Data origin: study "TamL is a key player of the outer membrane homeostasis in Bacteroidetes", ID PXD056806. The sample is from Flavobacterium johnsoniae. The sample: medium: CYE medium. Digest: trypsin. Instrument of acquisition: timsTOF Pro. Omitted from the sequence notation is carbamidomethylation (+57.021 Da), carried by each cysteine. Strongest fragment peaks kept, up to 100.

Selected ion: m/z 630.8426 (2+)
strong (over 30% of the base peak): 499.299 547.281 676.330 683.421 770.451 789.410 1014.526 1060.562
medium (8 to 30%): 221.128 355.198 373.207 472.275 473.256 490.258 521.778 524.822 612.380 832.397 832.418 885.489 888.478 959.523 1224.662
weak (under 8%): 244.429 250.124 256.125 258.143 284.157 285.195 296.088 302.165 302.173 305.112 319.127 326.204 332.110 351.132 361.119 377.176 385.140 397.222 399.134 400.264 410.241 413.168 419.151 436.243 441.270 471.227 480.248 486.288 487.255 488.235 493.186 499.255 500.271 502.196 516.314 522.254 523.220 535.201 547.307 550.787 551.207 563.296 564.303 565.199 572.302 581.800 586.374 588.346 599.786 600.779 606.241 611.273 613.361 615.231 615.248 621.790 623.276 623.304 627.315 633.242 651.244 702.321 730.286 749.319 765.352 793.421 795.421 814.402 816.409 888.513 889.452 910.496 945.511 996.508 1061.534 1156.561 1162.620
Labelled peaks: {"789.410": "y7+", "676.330": "y6+", "547.281": "y5+", "1060.562": "y10+", "959.523": "y9+", "373.207": "b4+", "888.478": "y8+", "472.275": "b5+", "490.258": "y4+", "355.198": "b4-H2O+", "521.778": "y10-H2O++", "284.157": "b3-H2O+", "258.143": "int GLS", "572.302": "y11-H2O++", "302.173": "b3+", "377.176": "y3+"}
First choice: VTTAVIEGLSDR (confident, 99%)
PTMs: none
Elemental formula: C53H93N15O20
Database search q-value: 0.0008
Stretches of unproven order: V1-T2, S10-R12